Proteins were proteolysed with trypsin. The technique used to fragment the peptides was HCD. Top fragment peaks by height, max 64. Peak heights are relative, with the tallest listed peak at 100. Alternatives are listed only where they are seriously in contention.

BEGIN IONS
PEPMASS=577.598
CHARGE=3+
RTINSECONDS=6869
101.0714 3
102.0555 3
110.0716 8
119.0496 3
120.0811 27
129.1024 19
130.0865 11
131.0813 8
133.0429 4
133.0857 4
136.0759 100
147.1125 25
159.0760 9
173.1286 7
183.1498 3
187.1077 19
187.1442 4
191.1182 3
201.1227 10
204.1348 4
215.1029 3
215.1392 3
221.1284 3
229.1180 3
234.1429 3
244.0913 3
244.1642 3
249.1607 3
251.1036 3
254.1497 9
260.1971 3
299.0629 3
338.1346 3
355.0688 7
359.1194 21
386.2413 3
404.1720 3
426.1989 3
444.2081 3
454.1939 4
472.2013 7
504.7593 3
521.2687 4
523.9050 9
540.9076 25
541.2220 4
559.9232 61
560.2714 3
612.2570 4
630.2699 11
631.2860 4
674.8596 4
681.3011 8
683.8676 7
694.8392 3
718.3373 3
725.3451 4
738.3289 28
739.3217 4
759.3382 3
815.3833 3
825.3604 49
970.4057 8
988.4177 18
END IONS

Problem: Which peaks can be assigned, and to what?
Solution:
ion	m/z
y(1) +K	147.1125
y(2) +L	260.1971
y(4) +C[Carbamidomethyl]T	521.2687
y(5) +C[Carbamidomethyl]	681.3011
y(6) +G	738.3289
y(7) +S	825.3604
y(8) +Y	988.4177
b(2) +AS	159.0760
b(5) +LN[Deamidated]G	444.2081
b(7) +AD	630.2699
y(1)-H2O	129.1024
y(1)-NH3	130.0865
y(7)-H2O 2+	404.1720
y(8)-H2O	970.4057
b(3)-H2O	254.1497
b(5)-H2O	426.1989
b(7)-H2O	612.2570
b(8)-H2O	725.3451
a(2)	131.0813
a(3)	244.1642
SL-CO internal	173.1286
TL-CO internal	187.1442
SL internal	201.1227
TL internal	215.1392
LN[Deamidated] internal	229.1180
N[Deamidated]GA internal	244.0913
YS internal	251.1036
N[Deamidated]GAD internal	359.1194
immonium C(cam)	133.0429
immonium Y	136.0759

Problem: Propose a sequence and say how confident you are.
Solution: ASLN[Deamidated]GADIYSGC[Carbamidomethyl]C[Carbamidomethyl]TLK (almost certain)

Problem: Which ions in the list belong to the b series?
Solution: b2, b5 and b7.

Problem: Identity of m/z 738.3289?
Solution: Peak at m/z 738.3289, assigned y(6): the last 6 residues (GCCTLK), charge 1+.

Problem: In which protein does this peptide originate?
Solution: Heterogeneous nuclear ribonucleoprotein L (HNRNPL, P14866), residues 249 to 264.

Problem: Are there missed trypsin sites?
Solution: It has none.